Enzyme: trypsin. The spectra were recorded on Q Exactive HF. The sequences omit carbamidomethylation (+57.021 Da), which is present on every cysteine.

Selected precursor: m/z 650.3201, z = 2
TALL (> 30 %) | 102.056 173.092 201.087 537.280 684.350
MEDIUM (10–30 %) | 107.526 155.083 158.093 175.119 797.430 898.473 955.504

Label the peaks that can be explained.
immonium E (102.056), y1-NH3 (158.093), a2 (173.092), y1 (175.119), b2 (201.087), y5 (537.280), y6 (684.350), y7 (797.430), y8 (898.473), y9 (955.504)

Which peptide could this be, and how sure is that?
AEGSGTIFAAYGR
Probability correct: 0.99

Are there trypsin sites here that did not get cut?
There are none.